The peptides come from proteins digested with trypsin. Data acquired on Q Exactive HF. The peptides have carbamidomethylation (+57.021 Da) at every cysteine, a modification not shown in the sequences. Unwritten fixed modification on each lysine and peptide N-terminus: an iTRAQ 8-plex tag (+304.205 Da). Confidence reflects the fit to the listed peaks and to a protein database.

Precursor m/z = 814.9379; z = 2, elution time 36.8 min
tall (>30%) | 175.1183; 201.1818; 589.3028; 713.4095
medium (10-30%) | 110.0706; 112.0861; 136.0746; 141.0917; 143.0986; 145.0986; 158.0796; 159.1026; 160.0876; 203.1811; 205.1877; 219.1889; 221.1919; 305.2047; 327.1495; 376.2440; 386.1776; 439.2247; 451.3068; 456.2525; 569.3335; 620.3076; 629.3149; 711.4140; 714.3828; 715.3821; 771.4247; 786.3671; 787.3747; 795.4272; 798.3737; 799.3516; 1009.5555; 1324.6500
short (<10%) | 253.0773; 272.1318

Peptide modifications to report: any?
No, there is none to report.

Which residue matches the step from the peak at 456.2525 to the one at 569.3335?
Gap 113.0810: leucine or isoleucine (L/I), residue mass 113.0841.

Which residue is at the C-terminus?
Residue: arginine (R).

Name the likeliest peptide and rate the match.
1. AEDTLPELPPSR: 99%

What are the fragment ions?
112.0861 → immonium R-NH3
175.1183 → y1
376.2440 → b1
439.2247 → y4-NH3
456.2525 → y4
569.3335 → y5
620.3076 → b3
795.4272 → y7
1009.5555 → y9

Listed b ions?
b1 and b3.

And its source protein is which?
Putative basement membrane-specific heparan sulfate proteoglycan core protein isoform X11 (C7M84_005268, A0A3R7SUV3), residues 1373 to 1384.

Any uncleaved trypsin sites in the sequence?
Zero missed sites.